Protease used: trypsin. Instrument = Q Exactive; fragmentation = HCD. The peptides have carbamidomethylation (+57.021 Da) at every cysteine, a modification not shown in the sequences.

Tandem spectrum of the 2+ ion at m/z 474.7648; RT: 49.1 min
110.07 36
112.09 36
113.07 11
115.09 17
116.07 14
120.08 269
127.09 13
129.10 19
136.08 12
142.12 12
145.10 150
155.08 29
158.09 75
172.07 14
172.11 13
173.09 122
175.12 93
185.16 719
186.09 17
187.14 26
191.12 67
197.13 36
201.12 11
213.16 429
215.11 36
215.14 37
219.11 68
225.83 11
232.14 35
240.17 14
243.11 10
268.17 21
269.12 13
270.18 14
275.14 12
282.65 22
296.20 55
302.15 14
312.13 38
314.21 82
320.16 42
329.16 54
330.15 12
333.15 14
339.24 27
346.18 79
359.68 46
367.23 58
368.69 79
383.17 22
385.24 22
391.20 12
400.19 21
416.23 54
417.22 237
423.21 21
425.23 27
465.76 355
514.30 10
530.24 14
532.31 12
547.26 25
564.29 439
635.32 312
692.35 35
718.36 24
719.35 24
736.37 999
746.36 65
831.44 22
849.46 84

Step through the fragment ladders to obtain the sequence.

Precursor m/z 474.7648 at 2+ works out to 947.515 Da neutral mass.

y series, reading in from the C-terminus, initial value water plus a proton (19.018):
y1 175.12: +156.10 = R
y2 232.14: +57.02 = G
y3 346.18: +114.04 = N
y4 417.22: +71.04 = A
y5 564.29: +147.07 = F
y6 635.32: +71.03 = A
y7 736.37: +101.05 = T
y8 849.46: +113.09 = L/I
Interval from the last y ion to the full peptide (MH+): 99.06 = V

b series from the N-terminal end, starting value H+ (1.007):
b2 213.16: +212.15 = a mass that would fit L/I + V
b3 314.21: +101.05 = T
b4 385.24: +71.03 = A
b5 532.31: +147.07 = F

The match is the peptide VLTAFANGR. Its calculated mass is 947.519 Da. The masses do not tell L from I, so that choice is not read from the ladders.

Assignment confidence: firm
Explained peaks: 112.09 -> Imm-R-NH3; 120.08 -> Imm-F; 145.10 -> internal-TA-CO; 155.08 -> internal-TA-H2O; 158.09 -> y1-NH3; 172.07 -> internal-NG; 173.09 -> internal-TA; 175.12 -> y1; 185.16 -> a2; 186.09 -> internal-AN; 187.14 -> internal-LT-CO; 191.12 -> internal-AF-CO; 197.13 -> internal-LT-H2O; 213.16 -> b2; 215.11 -> y2-NH3; 215.14 -> internal-LT; 219.11 -> internal-AF; 232.14 -> y2; 243.11 -> internal-ANG; 282.65 -> y5++; 296.20 -> b3-H2O; 302.15 -> internal-TAF-H2O; 314.21 -> b3; 320.16 -> internal-TAF; 329.16 -> y3-NH3; 333.15 -> internal-FAN; 346.18 -> y3; 359.68 -> y7-H2O++; 367.23 -> b4-H2O; 368.69 -> y7++; 385.24 -> b4; 391.20 -> internal-TAFA; 400.19 -> y4-NH3; 416.23 -> y8-H2O++; 417.22 -> y4; 425.23 -> y8++; 465.76 -> parent-H2O++; 514.30 -> b5-H2O; 532.31 -> b5; 547.26 -> y5-NH3; 564.29 -> y5; 635.32 -> y6; 718.36 -> y7-H2O; 719.35 -> y7-NH3; 736.37 -> y7; 831.44 -> y8-H2O; 849.46 -> y8